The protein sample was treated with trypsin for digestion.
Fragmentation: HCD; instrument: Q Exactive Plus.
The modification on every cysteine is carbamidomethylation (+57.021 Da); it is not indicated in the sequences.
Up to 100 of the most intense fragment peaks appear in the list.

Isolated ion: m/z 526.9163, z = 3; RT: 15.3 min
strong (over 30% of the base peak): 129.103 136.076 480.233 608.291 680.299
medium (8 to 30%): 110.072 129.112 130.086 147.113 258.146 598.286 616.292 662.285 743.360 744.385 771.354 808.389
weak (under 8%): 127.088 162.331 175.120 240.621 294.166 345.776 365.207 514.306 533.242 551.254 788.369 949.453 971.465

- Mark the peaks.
  110.072 [H immonium], 129.103 [y1-H2O+], 129.112 [a1+], 130.086 [y1-NH3+], 136.076 [Y immonium], 147.113 [y1+], 240.621 [b4++], 258.146 [y2-H2O+], 294.166 [b2+], 365.207 [b3+], 480.233 [b4+], 533.242 [y4-H2O+], 551.254 [y4+], 608.291 [b5+], 616.292 [y5-CH4SO+], 662.285 [y5-H2O+], 680.299 [y5+], 743.360 [a6+], 771.354 [b6+], 808.389 [y6+], 971.465 [y7+]

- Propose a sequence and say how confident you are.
  RHADQYKEQM(ox)EK
Estimated probability: 0.99
Other possibilities: none close